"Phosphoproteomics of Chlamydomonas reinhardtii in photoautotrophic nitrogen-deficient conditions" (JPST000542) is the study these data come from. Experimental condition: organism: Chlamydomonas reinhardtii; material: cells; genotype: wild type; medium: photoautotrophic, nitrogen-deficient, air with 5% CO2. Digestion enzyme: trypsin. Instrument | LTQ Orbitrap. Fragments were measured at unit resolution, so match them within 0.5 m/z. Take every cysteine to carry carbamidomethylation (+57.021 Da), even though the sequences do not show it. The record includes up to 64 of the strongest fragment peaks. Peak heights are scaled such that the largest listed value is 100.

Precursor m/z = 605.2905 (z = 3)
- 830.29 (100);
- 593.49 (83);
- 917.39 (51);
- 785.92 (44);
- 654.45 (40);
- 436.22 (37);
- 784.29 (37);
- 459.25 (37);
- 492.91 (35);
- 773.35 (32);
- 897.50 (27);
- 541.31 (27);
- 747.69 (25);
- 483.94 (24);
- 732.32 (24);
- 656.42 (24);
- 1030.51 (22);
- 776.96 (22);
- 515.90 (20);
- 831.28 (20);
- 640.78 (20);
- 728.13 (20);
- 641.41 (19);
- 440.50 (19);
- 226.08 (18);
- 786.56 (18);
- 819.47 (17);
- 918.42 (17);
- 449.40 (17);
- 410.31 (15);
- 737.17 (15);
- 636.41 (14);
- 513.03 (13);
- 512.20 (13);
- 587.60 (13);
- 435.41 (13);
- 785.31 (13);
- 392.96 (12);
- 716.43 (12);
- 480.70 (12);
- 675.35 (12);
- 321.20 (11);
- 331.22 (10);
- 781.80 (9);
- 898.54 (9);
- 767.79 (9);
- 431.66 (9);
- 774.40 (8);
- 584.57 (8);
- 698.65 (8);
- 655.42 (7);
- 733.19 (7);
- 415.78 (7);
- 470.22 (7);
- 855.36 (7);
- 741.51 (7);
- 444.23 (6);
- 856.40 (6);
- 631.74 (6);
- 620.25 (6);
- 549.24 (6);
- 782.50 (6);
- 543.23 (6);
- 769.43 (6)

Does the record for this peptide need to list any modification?
Yes. On the peptide: phosphorylation on S12.

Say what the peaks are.
321.20 = y3, 436.22 = y4, 549.24 = y5, 716.43 = y6, 773.35 = y7, 830.29 = y8, 415.78 = y8²⁺, 917.39 = y9, 459.25 = y9²⁺, 1030.51 = y10, 515.90 = y10²⁺, 636.41 = y12²⁺, 785.92 = y15²⁺, 543.23 = b5, 656.42 = b6, 784.29 = b7, 392.96 = b7²⁺, 897.50 = b8, 449.40 = b8²⁺, 492.91 = b9²⁺, 747.69 = b14²⁺, 675.35 = y7-H3PO4, 410.31 = y9-H3PO4²⁺, 440.50 = b8-H2O²⁺, 483.94 = b9-H2O²⁺, 584.57 = b12-H3PO4²⁺, 640.78 = b13-H3PO4²⁺, 698.65 = b14-H3PO4²⁺, 737.17 = y15-H3PO4²⁺ or y14²⁺, 774.40 = y7+i, 785.31 = b7+i, 831.28 = y8+i, 898.54 = b8+i, 918.42 = y9+i

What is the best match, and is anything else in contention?
DKPTTLQLSGGS[+79.9663]IDSSK (0.98)

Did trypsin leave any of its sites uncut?
There are none.